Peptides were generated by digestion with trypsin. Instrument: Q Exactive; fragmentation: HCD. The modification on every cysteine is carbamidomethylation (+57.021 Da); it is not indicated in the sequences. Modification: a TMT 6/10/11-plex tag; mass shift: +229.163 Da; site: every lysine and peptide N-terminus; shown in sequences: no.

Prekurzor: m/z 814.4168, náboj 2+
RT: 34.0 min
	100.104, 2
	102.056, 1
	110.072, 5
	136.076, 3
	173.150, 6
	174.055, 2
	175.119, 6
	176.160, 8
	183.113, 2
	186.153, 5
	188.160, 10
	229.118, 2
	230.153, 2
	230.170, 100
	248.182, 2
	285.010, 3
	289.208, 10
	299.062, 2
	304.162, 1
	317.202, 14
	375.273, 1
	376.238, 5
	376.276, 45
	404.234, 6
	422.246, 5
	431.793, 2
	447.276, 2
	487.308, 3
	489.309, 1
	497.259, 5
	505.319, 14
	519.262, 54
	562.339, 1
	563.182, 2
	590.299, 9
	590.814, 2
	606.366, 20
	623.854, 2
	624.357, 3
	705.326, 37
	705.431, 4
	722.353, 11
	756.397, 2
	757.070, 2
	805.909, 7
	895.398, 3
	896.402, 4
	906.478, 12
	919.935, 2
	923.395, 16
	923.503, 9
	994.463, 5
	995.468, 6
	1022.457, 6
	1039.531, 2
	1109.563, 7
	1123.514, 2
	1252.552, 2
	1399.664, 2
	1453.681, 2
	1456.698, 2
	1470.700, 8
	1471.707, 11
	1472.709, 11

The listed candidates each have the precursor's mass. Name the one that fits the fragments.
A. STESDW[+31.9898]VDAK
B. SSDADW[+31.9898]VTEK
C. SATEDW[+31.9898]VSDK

B; SSDADW[+31.9898]VTEK.

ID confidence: probable, 90%
Labelled peaks: {"102.056": "immonium E", "230.170": "cleaved tag", "289.208": "a1", "317.202": "b1", "376.238": "a2", "376.276": "y1", "404.234": "b2", "487.308": "y2-18", "505.319": "y2", "519.262": "b3", "590.299": "b4", "606.366": "y3", "705.326": "b5", "705.431": "y4", "895.398": "a6", "906.478": "y5-17", "923.395": "b6", "923.503": "y5", "994.463": "a7", "995.468": "a7 13C", "1022.457": "b7", "1109.563": "y7", "1123.514": "b8", "1252.552": "b9"}